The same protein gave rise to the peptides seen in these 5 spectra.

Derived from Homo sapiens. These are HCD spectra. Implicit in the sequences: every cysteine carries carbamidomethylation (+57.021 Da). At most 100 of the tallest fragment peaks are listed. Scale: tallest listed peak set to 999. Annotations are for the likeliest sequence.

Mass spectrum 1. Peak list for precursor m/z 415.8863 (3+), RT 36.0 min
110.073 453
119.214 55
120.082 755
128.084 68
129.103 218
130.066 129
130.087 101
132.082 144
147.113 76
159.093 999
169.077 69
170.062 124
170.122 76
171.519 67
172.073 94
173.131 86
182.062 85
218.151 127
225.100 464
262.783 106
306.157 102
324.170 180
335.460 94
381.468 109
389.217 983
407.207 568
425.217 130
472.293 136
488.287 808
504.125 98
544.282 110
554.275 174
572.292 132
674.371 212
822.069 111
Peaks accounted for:
imm W 159.093
y4 389.217
y5 488.287
imm F 120.082
b4-H2O 407.207
b2 225.100
imm H 110.073
y1-H2O 129.103
y6 674.371
b3 324.170
b5-H2O 554.275
b5 572.292
b4 425.217
y2 218.151
b3-H2O 306.157
y1-NH3 130.087
internal GN 172.073
y1 147.113
Match: HSVTFWVGNAK
Confidence in the match: secure, 99%
Runners-up: none found

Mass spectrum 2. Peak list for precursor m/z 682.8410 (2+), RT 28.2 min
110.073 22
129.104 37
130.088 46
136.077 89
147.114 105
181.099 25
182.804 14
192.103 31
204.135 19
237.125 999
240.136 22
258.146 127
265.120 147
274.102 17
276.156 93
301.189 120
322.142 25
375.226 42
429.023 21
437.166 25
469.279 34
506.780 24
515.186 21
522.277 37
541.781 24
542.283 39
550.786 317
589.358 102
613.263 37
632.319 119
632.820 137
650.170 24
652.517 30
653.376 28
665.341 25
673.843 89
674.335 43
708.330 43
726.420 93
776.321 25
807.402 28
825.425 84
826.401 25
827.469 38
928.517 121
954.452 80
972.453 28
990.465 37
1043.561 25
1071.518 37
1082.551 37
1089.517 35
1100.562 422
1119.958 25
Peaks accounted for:
a2 237.125
y10 1100.562
y10++ 550.786
b2 265.120
y11++ 13C 632.820
y2-H2O 258.146
y8 928.517
y11++ 632.319
y1 147.114
y5 589.358
y2 276.156
y6 726.420
prec-H2O++ 673.843
imm Y 136.077
y1-NH3 130.088
prec-NH3++ 674.335
y3 375.226
y7 827.469
y1-H2O 129.104
b10-H2O 1071.518
y9++ 522.277
b9 990.465
y10-H2O 1082.551
b10 1089.517
b9-H2O 972.453
b3 322.142
b4 437.166
b7 776.321
y10-H2O++ 541.781
imm H 110.073
Match: TYGDTTHTLVEK
Confidence in the match: secure, 99%
Runners-up: none found

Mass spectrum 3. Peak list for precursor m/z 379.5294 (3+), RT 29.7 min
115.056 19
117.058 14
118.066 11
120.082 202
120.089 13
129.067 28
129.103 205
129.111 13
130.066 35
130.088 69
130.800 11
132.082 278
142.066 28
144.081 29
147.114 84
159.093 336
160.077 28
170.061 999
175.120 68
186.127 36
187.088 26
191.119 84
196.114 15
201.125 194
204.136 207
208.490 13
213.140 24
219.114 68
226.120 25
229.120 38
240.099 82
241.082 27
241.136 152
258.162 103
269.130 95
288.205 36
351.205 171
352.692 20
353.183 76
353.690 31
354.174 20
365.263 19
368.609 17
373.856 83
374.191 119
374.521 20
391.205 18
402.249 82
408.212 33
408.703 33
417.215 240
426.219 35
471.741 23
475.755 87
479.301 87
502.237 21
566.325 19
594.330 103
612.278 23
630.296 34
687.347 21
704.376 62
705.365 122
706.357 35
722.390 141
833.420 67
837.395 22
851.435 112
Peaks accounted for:
imm W 159.093
y7-H2O++ 417.215
y2 204.136
y1-H2O 129.103
imm F 120.082
internal VE-CO 201.125
y3 351.205
y6 722.390
y6-NH3 705.365
y7 851.435
a2 258.162
y5 594.330
y8++ 475.755
y4 479.301
y1 147.114
prec-NH3+++ 373.856
y6-NH3++ 353.183
y1-NH3 130.088
y7-H2O 833.420
y6-H2O 704.376
internal VE 229.120
y7++ 426.219
y6-H2O++ 352.692
Match: WVEQDKFGK
Confidence in the match: probable, 90%
Runners-up: none found

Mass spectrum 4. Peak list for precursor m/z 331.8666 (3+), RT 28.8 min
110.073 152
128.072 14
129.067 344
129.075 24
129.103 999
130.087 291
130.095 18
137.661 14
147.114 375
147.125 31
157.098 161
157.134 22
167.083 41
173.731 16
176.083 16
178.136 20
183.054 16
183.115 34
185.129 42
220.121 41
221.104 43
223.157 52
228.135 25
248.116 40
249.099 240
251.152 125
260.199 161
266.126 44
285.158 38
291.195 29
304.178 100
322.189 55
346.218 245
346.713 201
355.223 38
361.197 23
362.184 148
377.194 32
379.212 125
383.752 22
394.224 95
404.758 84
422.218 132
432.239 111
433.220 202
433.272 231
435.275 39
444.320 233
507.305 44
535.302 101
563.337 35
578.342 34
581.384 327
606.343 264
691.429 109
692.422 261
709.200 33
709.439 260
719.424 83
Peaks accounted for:
y1-H2O 129.103
y1 147.114
b2 129.067
y5 581.384
y1-NH3 130.087
y6-NH3 692.422
y6 709.439
y4 444.320
y8++ 433.272
y6-NH3++ 346.713
internal GV 157.098
y2 260.199
imm H 110.073
internal GVQH 422.218
internal HI 251.152
internal QHI 379.212
y7++ 404.758
internal HIA 322.189
internal HI-CO 223.157
internal QH 266.126
internal IA 185.129
internal HIAL 435.275
b4 285.158
y6++ 355.223
y5++ 291.195
internal VQ 228.135
internal IA-CO 157.134
Match: GAGVQHIALK
Confidence in the match: secure, 99%
Runners-up: none found

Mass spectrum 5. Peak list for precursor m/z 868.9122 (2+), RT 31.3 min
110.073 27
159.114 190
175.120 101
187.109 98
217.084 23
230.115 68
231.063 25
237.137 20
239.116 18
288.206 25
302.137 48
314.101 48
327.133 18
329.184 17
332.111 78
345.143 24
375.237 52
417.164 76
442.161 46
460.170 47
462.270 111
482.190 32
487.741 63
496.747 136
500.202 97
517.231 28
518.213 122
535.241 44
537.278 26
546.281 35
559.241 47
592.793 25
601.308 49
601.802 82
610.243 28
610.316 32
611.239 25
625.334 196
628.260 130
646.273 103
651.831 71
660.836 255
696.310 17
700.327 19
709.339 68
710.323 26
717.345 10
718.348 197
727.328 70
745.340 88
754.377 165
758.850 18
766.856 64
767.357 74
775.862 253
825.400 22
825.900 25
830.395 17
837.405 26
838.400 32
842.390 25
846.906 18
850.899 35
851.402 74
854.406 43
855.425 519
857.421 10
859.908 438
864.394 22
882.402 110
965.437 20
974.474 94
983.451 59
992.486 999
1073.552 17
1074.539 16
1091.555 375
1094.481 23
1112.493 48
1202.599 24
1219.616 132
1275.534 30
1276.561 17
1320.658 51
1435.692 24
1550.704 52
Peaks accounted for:
y8 992.486
y7 855.425
prec-H2O++ 859.908
y9 1091.555
y11++ 660.836
y13++ 775.862
y12++ 718.348
y5 625.334
a2 159.114
y6 754.377
y8++ 496.747
y10 1219.616
b6-H2O 628.260
b5 518.213
y4 462.270
b8 882.402
b6 646.273
y1 175.120
b2 187.109
b5-H2O 500.202
y8-H2O 974.474
b7 745.340
y10-NH3++ 601.802
internal DDT 332.111
b4 417.164
y13-H2O++ 13C 767.357
y11-H2O++ 651.831
b7-H2O 727.328
y12-H2O++ 709.339
internal TQ 230.115
y13-H2O++ 766.856
y8-H2O++ 487.741
b9 983.451
y3 375.237
y11 1320.658
y10-H2O++ 601.308
b3 302.137
b10 1112.493
internal DDT-H2O 314.101
internal DDTQ 460.170
a8 854.406
y9++ 546.281
y10++ 610.316
y7-NH3 838.400
imm H 110.073
y9-H2O++ 537.278
internal DD 231.063
y2 288.206
y14++ 13C 825.900
y12 1435.692
internal DTQ 345.143
y10-NH3 1202.599
b10-H2O 1094.481
internal DT 217.084
b8-H2O 864.394
y14++ 825.400
b9-H2O 965.437
internal VH 237.137
internal DTQ-H2O 327.133
internal HT 239.116
y9-H2O 1073.552
internal TQV 329.184
a7 717.345
Match: SVDDTQVHTEYSSLR
Confidence in the match: secure, 99%
Runners-up: none found

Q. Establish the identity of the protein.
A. 4-hydroxyphenylpyruvate dioxygenase (HPD, P32754).

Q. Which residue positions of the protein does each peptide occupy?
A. HSVTFWVGNAK (20-30), WVEQDKFGK (122-130), TYGDTTHTLVEK (138-149), SVDDTQVHTEYSSLR (211-225), GAGVQHIALK (261-270).

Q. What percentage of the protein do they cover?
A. Coverage by residue: 57 of 393 (15%).